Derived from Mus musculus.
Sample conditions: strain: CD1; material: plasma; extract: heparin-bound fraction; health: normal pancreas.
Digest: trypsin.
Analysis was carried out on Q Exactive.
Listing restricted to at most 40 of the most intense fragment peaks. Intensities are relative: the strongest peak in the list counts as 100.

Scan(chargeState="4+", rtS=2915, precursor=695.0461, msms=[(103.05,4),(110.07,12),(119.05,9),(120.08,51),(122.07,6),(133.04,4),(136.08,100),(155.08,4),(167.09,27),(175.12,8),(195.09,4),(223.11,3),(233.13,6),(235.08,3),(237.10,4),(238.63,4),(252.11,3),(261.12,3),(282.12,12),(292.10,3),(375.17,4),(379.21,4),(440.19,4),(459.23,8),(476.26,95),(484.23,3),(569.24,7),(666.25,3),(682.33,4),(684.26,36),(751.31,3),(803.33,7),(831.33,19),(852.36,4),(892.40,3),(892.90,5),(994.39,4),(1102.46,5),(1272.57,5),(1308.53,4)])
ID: [Carbamidomethyl]-HSGTEDFYPYNHGISYTC[Carbamidomethyl]DPGFR
Confidence: moderate
Alternative assignments: H[Carbamidomethyl]SGTEDFYPYNHGISYTC[Carbamidomethyl]DPGFR, very low
The doubt is over which residue is modified.
Fragment annotation for the first candidate: {"110.07": "imm. H", "120.08": "imm. F", "133.04": "imm. C(cam)", "136.08": "imm. Y", "155.08": "internal PG", "167.09": "a1+", "175.12": "y1+", "195.09": "b1+", "233.13": "internal YP-CO", "238.63": "y4++", "252.11": "internal NH", "261.12": "internal YP", "282.12": "b2+", "375.17": "internal PYN", "379.21": "y3+", "440.19": "b4+", "459.23": "y4-NH3+", "476.26": "y4+", "666.25": "b6-H2O+", "682.33": "internal PYNHGI", "684.26": "b6+", "803.33": "a7+", "831.33": "b7+", "852.36": "y7+", "892.40": "y15++", "892.90": "y15++ isotope", "994.39": "b8+", "1102.46": "y9+", "1272.57": "y11+"}